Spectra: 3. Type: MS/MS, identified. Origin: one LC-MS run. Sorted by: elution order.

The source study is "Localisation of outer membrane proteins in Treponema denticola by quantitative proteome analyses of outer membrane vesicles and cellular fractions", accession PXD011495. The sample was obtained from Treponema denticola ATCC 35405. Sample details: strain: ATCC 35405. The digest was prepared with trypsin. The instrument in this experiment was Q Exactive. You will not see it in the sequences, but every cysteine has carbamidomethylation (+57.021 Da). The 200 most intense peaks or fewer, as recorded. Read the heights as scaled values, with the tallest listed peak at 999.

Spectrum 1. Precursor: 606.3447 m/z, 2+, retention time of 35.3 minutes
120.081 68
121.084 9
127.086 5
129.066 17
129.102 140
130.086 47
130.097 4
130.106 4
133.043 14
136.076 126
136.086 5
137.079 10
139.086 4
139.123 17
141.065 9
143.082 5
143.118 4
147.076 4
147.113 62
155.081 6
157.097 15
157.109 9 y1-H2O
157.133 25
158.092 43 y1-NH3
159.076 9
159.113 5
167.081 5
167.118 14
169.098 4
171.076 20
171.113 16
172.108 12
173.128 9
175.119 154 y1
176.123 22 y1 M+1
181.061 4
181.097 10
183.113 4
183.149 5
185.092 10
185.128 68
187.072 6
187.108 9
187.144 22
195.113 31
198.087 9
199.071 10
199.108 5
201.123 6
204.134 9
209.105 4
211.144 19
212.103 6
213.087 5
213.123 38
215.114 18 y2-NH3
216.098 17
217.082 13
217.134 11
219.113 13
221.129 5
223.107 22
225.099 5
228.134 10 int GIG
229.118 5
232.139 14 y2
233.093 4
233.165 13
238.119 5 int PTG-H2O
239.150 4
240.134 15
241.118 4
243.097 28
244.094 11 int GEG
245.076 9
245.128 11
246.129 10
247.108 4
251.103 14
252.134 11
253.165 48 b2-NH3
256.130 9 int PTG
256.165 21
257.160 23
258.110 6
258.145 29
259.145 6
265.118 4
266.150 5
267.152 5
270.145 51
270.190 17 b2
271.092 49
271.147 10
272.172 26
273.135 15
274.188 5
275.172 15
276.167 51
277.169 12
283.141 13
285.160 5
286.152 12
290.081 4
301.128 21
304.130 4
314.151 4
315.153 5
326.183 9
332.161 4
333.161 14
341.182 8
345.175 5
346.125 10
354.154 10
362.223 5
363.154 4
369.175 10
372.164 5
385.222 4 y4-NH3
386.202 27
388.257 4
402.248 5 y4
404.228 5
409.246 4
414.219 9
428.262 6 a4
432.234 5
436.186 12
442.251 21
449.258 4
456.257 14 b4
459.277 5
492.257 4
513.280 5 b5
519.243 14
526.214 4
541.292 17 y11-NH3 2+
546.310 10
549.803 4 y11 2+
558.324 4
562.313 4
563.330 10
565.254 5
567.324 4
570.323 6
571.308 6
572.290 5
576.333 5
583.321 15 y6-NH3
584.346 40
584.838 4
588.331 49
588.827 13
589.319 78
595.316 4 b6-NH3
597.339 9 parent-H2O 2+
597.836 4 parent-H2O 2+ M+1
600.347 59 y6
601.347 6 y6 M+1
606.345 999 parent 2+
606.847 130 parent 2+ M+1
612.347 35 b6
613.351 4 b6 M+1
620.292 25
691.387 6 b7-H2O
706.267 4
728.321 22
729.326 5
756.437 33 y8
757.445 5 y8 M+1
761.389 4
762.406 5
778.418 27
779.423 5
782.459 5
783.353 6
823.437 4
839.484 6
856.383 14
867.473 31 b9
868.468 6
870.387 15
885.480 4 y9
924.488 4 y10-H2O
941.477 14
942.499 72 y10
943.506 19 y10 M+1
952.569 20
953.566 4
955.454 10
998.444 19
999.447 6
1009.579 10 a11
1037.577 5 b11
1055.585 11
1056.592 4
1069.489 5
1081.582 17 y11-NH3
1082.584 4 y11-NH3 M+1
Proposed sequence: IRGEGVPTGIGR [confident, 99%]
Chemical formula: C51H90N18O16

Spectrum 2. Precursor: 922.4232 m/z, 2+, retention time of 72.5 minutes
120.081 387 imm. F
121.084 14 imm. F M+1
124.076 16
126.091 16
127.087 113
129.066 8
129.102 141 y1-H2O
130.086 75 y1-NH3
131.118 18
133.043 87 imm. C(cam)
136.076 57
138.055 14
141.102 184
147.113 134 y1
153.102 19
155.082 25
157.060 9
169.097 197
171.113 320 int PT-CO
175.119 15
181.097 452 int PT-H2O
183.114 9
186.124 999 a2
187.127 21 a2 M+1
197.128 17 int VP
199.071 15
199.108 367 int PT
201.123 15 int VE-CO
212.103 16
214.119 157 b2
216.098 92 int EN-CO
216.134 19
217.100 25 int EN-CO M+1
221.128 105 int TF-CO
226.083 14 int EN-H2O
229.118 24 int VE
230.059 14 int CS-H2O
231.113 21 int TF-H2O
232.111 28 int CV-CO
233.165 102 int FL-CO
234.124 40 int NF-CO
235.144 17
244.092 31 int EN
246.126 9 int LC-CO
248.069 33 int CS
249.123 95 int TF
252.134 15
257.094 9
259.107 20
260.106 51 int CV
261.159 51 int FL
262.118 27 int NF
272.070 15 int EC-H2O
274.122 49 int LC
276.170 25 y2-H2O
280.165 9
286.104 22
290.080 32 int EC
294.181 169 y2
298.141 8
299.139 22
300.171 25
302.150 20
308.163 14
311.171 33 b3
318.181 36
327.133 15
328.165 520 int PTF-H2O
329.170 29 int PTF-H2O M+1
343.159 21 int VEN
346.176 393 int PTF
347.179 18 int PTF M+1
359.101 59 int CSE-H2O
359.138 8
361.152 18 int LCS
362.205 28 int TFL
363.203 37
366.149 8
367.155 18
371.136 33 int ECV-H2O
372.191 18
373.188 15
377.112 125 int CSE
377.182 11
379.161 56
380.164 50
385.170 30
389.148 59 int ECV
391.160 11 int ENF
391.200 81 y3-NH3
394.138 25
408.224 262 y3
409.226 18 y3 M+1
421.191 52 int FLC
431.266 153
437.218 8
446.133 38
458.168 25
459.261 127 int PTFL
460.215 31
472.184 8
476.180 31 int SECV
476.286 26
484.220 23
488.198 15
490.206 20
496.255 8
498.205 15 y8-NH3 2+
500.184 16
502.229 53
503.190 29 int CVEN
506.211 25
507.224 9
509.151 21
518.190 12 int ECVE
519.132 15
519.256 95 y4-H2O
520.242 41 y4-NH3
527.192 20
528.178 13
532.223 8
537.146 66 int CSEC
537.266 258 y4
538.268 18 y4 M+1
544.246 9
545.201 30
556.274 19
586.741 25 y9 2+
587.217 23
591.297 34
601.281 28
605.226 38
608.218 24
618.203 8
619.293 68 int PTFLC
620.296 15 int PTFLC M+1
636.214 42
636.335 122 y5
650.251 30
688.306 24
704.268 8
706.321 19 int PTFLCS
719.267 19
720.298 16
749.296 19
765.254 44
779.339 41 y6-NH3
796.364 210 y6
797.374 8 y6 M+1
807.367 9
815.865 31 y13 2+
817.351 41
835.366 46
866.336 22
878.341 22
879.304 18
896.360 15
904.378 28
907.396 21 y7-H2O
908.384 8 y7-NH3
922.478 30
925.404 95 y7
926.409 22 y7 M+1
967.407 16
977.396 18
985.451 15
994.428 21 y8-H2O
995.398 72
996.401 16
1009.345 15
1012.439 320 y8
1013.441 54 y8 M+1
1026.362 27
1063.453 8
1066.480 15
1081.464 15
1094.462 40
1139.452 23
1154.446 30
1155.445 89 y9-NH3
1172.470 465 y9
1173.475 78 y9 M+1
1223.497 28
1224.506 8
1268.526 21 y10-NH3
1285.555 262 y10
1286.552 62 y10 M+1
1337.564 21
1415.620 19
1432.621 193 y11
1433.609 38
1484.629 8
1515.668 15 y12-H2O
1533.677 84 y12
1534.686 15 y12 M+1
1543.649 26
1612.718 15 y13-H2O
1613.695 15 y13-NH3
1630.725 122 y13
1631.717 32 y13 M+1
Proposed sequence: NVPTFLCSECVENFK [confident, 99%]
Chemical formula: C80H122N20O26S2

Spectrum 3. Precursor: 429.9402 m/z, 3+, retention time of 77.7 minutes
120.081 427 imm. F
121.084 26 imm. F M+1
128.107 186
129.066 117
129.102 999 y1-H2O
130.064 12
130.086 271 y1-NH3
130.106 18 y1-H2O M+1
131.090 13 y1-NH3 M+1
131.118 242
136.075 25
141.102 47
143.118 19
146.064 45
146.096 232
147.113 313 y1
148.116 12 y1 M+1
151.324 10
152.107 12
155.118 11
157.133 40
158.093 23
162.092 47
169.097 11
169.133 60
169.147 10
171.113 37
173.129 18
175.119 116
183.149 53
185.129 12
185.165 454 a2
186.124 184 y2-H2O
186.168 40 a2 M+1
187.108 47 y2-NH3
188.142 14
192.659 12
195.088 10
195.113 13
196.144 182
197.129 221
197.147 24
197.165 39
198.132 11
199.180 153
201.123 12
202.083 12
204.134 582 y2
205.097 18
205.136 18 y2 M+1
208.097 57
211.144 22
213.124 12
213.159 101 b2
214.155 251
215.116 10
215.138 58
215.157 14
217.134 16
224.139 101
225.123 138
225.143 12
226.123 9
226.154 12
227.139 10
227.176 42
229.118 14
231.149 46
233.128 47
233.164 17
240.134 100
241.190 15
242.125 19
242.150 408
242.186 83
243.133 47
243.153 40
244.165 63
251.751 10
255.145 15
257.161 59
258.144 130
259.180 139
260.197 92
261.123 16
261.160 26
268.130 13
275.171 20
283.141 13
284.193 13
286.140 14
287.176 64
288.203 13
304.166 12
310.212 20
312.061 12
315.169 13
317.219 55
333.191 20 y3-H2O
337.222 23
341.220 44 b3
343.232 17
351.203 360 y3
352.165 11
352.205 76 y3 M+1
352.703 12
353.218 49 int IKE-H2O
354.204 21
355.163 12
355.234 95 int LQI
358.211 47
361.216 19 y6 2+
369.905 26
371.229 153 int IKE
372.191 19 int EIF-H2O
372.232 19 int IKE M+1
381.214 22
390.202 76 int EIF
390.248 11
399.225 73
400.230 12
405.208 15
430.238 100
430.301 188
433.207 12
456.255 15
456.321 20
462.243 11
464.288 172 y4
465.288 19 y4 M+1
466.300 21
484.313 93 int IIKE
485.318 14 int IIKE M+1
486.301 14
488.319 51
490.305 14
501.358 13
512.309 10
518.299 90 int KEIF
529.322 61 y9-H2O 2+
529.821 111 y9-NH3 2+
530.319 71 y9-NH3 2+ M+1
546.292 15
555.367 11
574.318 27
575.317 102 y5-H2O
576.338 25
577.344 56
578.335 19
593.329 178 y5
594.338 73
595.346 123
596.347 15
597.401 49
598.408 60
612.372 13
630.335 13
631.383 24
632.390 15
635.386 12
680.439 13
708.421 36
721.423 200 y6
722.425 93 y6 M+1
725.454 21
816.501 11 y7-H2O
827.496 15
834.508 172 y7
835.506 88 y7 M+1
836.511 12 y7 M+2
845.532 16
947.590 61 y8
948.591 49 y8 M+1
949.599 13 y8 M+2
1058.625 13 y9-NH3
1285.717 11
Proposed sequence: VLQIIKEIFGK [confident, 99%]
Chemical formula: C62H106N14O15